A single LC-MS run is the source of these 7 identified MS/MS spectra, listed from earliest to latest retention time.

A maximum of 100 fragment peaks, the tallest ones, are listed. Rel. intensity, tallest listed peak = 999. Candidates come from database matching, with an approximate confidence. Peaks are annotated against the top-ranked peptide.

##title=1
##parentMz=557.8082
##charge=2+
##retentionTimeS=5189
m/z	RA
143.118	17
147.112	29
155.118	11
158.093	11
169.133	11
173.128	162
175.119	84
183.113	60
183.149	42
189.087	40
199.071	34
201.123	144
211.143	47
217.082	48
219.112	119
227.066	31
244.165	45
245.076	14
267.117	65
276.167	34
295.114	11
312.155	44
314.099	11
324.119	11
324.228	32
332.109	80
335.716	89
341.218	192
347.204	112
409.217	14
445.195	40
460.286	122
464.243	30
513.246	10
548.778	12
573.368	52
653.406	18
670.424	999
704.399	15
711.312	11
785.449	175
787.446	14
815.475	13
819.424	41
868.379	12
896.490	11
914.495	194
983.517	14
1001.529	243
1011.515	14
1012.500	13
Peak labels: 175.119 y(1) +R; 276.167 y(2) +T; 347.204 y(3) +A; 460.286 y(4) +L; 573.368 y(5) +L; 670.424 y(6) +P; 335.716 y(6)^2+; 785.449 y(7) +D; 914.495 y(8) +E; 1001.529 y(9) +S; 201.123 b(2) +LS; 445.195 b(4) +ED; 158.093 y(1)-17; 653.406 y(6)-17; 896.490 y(8)-18; 983.517 y(9)-18; 183.113 b(2)-18; 312.155 b(3)-18; 173.128 a(2); 183.149 int(PL-28); 189.087 int(SE-28); 199.071 int(SE-18); 211.143 int(PL); 217.082 int(SE); 227.066 int(ED-18); 245.076 int(ED); 314.099 int(SED-18); 324.228 int(PLL); 332.109 int(SED)
Peptide call: LSEDPLLATR
Confidence in the match: 99%
Error: -1.0 ppm; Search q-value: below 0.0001; Measured neutral mass: 1113.602 Da

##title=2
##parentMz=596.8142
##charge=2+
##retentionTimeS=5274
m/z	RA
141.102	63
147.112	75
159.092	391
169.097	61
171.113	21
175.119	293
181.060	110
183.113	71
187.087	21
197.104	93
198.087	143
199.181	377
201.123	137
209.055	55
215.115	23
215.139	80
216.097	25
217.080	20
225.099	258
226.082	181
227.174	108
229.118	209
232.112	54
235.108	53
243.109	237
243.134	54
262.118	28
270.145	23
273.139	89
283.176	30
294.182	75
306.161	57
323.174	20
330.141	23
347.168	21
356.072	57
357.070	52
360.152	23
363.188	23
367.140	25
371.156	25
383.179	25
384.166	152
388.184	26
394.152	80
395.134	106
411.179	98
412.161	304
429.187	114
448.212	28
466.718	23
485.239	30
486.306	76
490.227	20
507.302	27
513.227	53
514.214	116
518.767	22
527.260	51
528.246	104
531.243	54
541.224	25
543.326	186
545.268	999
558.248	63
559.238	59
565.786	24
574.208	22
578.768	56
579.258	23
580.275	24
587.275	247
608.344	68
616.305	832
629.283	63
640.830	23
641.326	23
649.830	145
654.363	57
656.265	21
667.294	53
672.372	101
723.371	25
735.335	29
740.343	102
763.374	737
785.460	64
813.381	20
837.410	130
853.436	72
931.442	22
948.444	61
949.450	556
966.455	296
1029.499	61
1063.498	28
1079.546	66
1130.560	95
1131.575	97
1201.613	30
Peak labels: 147.112 y(1) +K; 294.182 y(2) +F; 507.302 y(4) +NV; 608.344 y(5) +T; 723.371 y(6) +D; 837.410 y(7) +N; 966.455 y(8) +E; 1079.546 y(9) +L; 227.174 b(2) +LL; 948.444 y(8)-18; 1029.499 b(9)-17; 199.181 a(2)
Peptide call: LLENDTNVFK
Confidence in the match: 90%
Error: +0.2 ppm; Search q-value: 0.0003; Protein's organism: Bdellovibrio bacteriovorus; Measured neutral mass: 1191.614 Da
Further peaks fit a co-eluting peptide: QNWFAPTGDR (2+, m/z 596.28): 175.119 y(1); 243.109 b(2); 347.168 y(3); 429.187 b(3); 545.268 y(5); 616.305 y(6); 763.374 y(7); 949.450 y(8); 1063.498 y(9)

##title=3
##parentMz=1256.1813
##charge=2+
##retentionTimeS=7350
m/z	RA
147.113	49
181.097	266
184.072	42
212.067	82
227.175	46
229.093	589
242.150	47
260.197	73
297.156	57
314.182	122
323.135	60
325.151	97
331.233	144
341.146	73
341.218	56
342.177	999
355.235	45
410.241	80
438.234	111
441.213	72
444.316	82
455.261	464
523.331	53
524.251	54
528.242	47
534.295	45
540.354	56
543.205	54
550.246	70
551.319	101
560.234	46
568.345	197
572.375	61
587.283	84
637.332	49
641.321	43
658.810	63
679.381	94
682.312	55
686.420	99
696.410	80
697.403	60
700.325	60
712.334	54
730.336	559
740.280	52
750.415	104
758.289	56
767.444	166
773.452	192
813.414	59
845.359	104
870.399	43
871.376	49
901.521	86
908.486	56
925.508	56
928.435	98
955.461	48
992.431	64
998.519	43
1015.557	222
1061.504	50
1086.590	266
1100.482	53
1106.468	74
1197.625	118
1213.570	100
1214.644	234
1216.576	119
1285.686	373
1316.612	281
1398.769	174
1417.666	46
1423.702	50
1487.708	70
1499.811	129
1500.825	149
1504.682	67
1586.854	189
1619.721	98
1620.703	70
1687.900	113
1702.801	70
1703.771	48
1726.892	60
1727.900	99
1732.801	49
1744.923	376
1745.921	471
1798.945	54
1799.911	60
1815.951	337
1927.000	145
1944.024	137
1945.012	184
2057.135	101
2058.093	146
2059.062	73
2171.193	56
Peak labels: 147.113 y(1) +K; 260.197 y(2) +L; 331.233 y(3) +A; 444.316 y(4) +L; 572.375 y(5) +Q; 686.420 y(6) +N; 773.452 y(7) +S; 901.521 y(8) +Q; 1015.557 y(9) +N; 1086.590 y(10) +A; 1214.644 y(11) +Q; 1285.686 y(12) +A; 1398.769 y(13) +L; 1499.811 y(14) +T; 750.415 y(14)^2+; 1586.854 y(15) +S; 1687.900 y(16) +T; 1744.923 y(17) +G; 1815.951 y(18) +A; 908.486 y(18)^2+; 1944.024 y(19) +Q; 229.093 b(2) +NN; 342.177 b(3) +I; 455.261 b(4) +L; 568.345 b(5) +L; 696.410 b(6) +Q; 767.444 b(7) +A; 925.508 b(9) +GT; 998.519 y(9)-17; 1197.625 y(11)-17; 1726.892 y(17)-18; 1727.900 y(17)-17; 1798.945 y(18)-17; 1927.000 y(19)-17; 212.067 b(2)-17; 325.151 b(3)-17; 438.234 b(4)-17; 551.319 b(5)-17; 679.381 b(6)-17; 314.182 a(3); 540.354 a(5); 227.175 int(IL); 242.150 int(LQ); 341.218 int(NIL); 355.235 int(LLQ); 1500.825 y(14) isotope; 1745.921 y(17) isotope; 1945.012 y(19) isotope
Peptide call: NNILLQAGTSTLAQANQSNQLALK
Confidence in the match: 99%
Error: +1.1 ppm; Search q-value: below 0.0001; Measured neutral mass: 2510.348 Da

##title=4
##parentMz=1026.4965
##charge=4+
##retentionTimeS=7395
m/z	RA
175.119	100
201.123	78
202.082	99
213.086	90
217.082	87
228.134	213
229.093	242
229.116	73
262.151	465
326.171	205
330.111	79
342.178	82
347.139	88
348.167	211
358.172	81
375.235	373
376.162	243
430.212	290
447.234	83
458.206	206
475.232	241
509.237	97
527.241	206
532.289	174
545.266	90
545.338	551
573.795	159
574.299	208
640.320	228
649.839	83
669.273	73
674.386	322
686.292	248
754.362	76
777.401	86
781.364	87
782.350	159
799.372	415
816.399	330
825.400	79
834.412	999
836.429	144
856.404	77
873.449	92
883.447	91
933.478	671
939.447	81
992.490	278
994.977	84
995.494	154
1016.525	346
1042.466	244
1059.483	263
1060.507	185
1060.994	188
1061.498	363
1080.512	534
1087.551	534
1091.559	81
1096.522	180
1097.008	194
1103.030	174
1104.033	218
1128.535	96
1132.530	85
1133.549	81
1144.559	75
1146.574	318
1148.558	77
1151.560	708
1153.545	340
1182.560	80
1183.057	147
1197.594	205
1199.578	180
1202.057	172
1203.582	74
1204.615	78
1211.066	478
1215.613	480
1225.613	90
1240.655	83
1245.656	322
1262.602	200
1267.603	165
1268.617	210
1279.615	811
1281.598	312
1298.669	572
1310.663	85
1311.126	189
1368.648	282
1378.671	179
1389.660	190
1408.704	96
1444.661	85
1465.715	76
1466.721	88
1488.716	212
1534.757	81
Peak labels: 175.119 y(1) +R; 262.151 y(2) +S; 375.235 y(3) +L; 545.338 y(5) +GL; 674.386 y(6) +E; 834.412 y(7) +C(cam); 933.478 y(8) +V; 1080.512 y(9) +M(ox); 1151.560 y(10) +A; 1279.615 y(11) +Q; 640.320 y(11)^2+; 1378.671 y(12) +V; 1096.522 y(31)^3+; 229.093 b(3) +GGN; 376.162 b(4) +F; 475.232 b(5) +V; 816.399 b(8) +NNL; 1059.483 b(11) +GGE; 994.977 b(20)^2+; 1103.030 b(22)^2+ +TD; 1262.602 b(25)^2+ +VYG; 1087.551 y(10)-64; 1133.549 y(10)-18; 1215.613 y(11)-64; 781.364 y(14)-18^2+; 1199.578 y(22)-18^2+; 1465.715 y(27)-17^2+; 458.206 b(5)-17; 686.292 b(7)-17; 799.372 b(8)-17; 856.404 b(9)-17; 1042.466 b(11)-17; 348.167 a(4); 447.234 a(5); 201.123 int(TV); 202.082 int(SN); 217.082 int(TD); 228.134 int(NL); 342.178 int(NNL); 347.139 int(QAM(ox)); 358.172 int(GSNV); 532.289 int(PPTVH)
Peptide call: GGNFVNNLGGEPPTVHPITSTDVYGSNVQAM(ox)VC(cam)EGLLSR
Confidence in the match: 99%
Error: +1.1 ppm; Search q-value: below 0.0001; Protein's organism: Bdellovibrio bacteriovorus; Measured neutral mass: 4101.957 Da

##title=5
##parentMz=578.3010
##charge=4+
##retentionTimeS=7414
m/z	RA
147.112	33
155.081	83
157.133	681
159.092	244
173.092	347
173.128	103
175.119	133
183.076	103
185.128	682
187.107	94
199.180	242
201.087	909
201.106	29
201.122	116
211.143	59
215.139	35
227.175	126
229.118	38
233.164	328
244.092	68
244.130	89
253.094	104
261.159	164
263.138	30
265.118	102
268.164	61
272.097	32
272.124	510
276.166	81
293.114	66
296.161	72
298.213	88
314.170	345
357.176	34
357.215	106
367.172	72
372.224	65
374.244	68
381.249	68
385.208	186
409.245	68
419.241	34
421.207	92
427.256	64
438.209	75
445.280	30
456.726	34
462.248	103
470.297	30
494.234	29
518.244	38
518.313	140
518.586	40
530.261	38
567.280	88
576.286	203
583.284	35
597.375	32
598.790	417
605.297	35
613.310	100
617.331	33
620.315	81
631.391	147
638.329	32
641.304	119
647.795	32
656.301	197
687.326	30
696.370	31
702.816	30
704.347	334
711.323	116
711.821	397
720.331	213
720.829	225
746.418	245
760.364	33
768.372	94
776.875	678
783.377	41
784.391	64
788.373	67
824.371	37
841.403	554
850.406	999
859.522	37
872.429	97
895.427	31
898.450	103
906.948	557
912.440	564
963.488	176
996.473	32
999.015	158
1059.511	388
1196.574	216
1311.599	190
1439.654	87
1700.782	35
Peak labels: 175.119 y(1) +R; 276.166 y(2) +T; 462.248 y(3) +W; 576.286 y(4) +N; 704.347 y(5) +Q; 841.403 y(6) +H; 421.207 y(6)^2+; 912.440 y(7) +A; 456.726 y(7)^2+; 1059.511 y(8) +F; 530.261 y(8)^2+; 1196.574 y(9) +H; 598.790 y(9)^2+; 1311.599 y(10) +D; 656.301 y(10)^2+; 1439.654 y(11) +Q; 720.331 y(11)^2+; 776.875 y(12)^2+ +L; 518.244 y(12)^3+; 850.406 y(13)^2+ +F; 567.280 y(13)^3+; 906.948 y(14)^2+ +I; 963.488 y(15)^2+ +L; 999.015 y(16)^2+ +A; 185.128 b(2) +IA; 314.170 b(3) +E; 385.208 b(4) +A; 687.326 y(5)-17; 824.371 y(6)-17; 895.427 y(7)-17; 647.795 y(10)-17^2+; 711.323 y(11)-18^2+; 711.821 y(11)-17^2+; 296.161 b(3)-18; 617.331 b(11)-18^2+; 157.133 a(2); 357.215 a(4); 173.092 int(AE-28); 183.076 int(AE-18); 199.180 int(LI-28); 201.087 int(AE); 227.175 int(LI); 233.164 int(IF-28); 244.092 int(QD); 253.094 int(DH); 261.159 int(IF); 272.124 int(AEA); 298.213 int(ALI); 357.176 int(LQD); 374.244 int(LIF); 427.256 int(EALI); 445.280 int(ALIF); 494.234 int(LQDH); 159.092 Imm-W; 720.829 y(11)^2+ isotope
Peptide call: IAEALIFLQDHFAHQNWTR
Confidence in the match: 99%
Error: +1.9 ppm; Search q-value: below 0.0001; Protein's organism: Bdellovibrio bacteriovorus; Measured neutral mass: 2309.175 Da

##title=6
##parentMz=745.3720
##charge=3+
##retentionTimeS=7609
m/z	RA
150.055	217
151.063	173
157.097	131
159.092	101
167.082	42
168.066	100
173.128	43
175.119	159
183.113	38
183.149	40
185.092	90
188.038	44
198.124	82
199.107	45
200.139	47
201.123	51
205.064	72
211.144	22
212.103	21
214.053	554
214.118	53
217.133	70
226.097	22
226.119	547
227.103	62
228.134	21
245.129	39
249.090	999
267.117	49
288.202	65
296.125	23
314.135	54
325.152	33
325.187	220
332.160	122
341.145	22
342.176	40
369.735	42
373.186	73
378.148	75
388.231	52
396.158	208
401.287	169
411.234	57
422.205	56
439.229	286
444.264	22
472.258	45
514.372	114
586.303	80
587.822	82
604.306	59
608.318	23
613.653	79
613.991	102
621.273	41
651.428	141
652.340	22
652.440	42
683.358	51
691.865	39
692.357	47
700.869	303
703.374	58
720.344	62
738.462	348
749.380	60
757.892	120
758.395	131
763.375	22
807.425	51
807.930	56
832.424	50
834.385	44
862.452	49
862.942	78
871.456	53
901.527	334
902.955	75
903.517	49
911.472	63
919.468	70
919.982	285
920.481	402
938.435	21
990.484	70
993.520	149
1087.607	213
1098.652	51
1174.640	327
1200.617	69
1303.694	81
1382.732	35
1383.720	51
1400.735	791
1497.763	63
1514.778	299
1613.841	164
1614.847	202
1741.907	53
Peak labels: 175.119 y(1) +R; 288.202 y(2) +L; 401.287 y(3) +L; 514.372 y(4) +I; 651.428 y(5) +H; 738.462 y(6) +S; 369.735 y(6)^2+; 901.527 y(7) +Y; 1087.607 y(8) +W; 1174.640 y(9) +S; 587.822 y(9)^2+; 652.340 y(10)^2+ +E; 1400.735 y(11) +P; 700.869 y(11)^2+; 1514.778 y(12) +N; 757.892 y(12)^2+; 1613.841 y(13) +V; 807.425 y(13)^2+; 1741.907 y(14) +Q; 871.456 y(14)^2+; 919.982 y(15)^2+ +P; 613.653 y(15)^3+; 993.520 y(16)^2+ +F; 249.090 b(2) +TM(ox); 396.158 b(3) +F; 621.273 b(5) +PQ; 720.344 b(6) +V; 834.385 b(7) +N; 1382.732 y(11)-18; 691.865 y(11)-18^2+; 692.357 y(11)-17^2+; 1497.763 y(12)-17; 749.380 y(12)-17^2+; 862.452 y(14)-18^2+; 862.942 y(14)-17^2+; 911.472 y(15)-17^2+; 185.092 b(2)-64; 332.160 b(3)-64; 378.148 b(3)-18; 198.124 int(PQ-28); 199.107 int(PE-28); 200.139 int(QV-28); 212.103 int(NP); 214.118 int(VN); 217.133 int(FP-28); 226.119 int(PQ); 227.103 int(PE); 228.134 int(QV); 245.129 int(FP); 296.125 int(PES-18); 314.135 int(PES); 325.187 int(PQV); 341.145 int(NPE); 342.176 int(QVN); 373.186 int(FPQ); 439.229 int(PQVN); 472.258 int(FPQV); 159.092 Imm-W; 613.991 y(15)^3+ isotope; 758.395 y(12)^2+ isotope; 807.930 y(13)^2+ isotope; 920.481 y(15)^2+ isotope; 1614.847 y(13) isotope
Peptide call: TM(ox)FPQVNPESWYSHILLR
Confidence in the match: 99%
Error: -2.2 ppm; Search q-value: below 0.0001; Protein's organism: Bdellovibrio bacteriovorus; Measured neutral mass: 2233.094 Da

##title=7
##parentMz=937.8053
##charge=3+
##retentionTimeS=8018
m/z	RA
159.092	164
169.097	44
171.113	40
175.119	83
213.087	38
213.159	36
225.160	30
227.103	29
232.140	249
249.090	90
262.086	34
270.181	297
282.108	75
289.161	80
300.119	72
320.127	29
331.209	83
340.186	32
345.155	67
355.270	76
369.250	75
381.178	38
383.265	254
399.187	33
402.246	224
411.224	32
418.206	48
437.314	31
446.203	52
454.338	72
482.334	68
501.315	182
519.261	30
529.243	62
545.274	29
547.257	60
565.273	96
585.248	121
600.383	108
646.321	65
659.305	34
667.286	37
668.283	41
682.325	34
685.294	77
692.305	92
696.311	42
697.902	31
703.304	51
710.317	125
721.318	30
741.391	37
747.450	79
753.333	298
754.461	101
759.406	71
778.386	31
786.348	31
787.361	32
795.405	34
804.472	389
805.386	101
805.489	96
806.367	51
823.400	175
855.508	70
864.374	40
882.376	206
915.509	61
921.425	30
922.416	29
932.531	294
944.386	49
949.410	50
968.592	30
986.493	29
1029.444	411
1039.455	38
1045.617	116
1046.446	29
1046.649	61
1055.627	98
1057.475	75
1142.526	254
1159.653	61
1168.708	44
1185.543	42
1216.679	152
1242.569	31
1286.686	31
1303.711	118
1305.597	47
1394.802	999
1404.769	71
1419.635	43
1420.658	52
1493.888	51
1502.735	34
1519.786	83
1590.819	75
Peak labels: 175.119 y(1) +R; 232.140 y(2) +G; 331.209 y(3) +V; 402.246 y(4) +A; 501.315 y(5) +V; 600.383 y(6) +V; 747.450 y(7) +F; 804.472 y(8) +G; 932.531 y(9) +Q; 1045.617 y(10) +L; 1159.653 y(11) +N; 1216.679 y(12) +G; 1303.711 y(13) +S; 1404.769 y(14) +T; 1519.786 y(15) +D; 1590.819 y(16) +A; 249.090 b(2) +M(ox)T; 320.127 b(3) +A; 547.257 b(6) +GGL; 710.317 b(7) +Y; 823.400 b(8) +I; 915.509 y(9)-17; 1286.686 y(13)-17; 986.493 y(20)-17^2+; 529.243 b(6)-18; 646.321 b(7)-64; 692.305 b(7)-18; 759.406 b(8)-64; 805.386 b(8)-18; 519.261 a(6); 682.325 a(7); 795.405 a(8); 270.181 int(VVA); 282.108 int(PDS-18); 300.119 int(PDS); 369.250 int(VVAV); 399.187 int(PDSV); 585.248 int(PDSVAD)
Peptide call: M(ox)TAGGLYIPDSVADTSGNLQGFVVAVGR
Confidence in the match: 99%
Error: +1.1 ppm; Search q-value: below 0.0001; Protein's organism: Bdellovibrio bacteriovorus; Measured neutral mass: 2810.394 Da
Further peaks fit a co-eluting peptide: TGWTSSTPALENM(ox)NYLFEGMFENR (3+, m/z 937.75): 289.161 y(2); 345.155 b(3); 418.206 y(3); 446.203 b(4); 565.273 y(4); 696.311 y(5); 721.318 b(7); 753.333 y(6); 882.376 y(7); 1029.444 y(8); 1142.526 y(9); 1305.597 y(10); 1419.635 y(11)

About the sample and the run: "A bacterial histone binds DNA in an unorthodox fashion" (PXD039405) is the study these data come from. Experimental condition: organism: Bdellovibrio bacteriovorus; material: cells; extract: whole cell extract; method: Q Exactive, HCD, 120 min gradient. The proteins had been digested by trypsin. Peptides were fragmented with HCD.